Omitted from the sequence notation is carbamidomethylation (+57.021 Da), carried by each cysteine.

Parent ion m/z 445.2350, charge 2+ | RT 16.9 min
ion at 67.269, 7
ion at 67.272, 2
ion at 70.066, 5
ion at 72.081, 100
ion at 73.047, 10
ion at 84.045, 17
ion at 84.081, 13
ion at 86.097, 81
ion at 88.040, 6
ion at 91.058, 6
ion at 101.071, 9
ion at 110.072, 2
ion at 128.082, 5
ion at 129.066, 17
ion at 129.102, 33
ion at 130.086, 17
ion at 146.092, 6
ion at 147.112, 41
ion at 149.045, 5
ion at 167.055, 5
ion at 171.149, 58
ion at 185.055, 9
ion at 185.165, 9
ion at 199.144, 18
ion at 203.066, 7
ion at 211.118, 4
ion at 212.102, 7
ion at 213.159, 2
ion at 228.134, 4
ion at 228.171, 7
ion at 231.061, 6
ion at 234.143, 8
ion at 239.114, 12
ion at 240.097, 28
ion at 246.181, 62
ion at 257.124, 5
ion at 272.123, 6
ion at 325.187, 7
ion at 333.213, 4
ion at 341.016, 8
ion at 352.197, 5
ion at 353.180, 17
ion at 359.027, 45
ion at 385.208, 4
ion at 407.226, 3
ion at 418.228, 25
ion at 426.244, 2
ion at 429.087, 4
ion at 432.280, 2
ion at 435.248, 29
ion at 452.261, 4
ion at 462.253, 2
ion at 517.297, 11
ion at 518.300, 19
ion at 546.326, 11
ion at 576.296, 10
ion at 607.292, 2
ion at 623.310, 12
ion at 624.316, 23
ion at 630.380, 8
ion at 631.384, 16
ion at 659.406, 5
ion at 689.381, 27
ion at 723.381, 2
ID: DDINVVSK, probability 99%
Modifications: none
Monoisotopic mass: 888.4553 Da
Matched intensity: 35%
Bonds covered: 6 of 7
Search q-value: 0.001
Protein's organism: Nezara viridula
Observed mass: 888.455 Da
Order not fixed by the main ion series: none
Matched peaks: y1 +K = 147.112, y2 +S = 234.143, y3 +V = 333.213, y4 +V = 432.280, y5 +N = 546.326, y6 +I = 659.406, b2 +DD = 231.061, y1-H2O = 129.102, y1-NH3 = 130.086, a1 = 88.040, a2 = 203.066, V immonium = 72.081, K-NH3 immonium = 84.081, L/I immonium = 86.097

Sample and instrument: The biological source of the sample is Nezara viridula. The sample: material: salivary glands; sex and stage: mature female; extract: soluble protein extract, trypsin digest. The enzyme used for digestion was trypsin. The experiment used Q Exactive Plus as its mass spectrometer.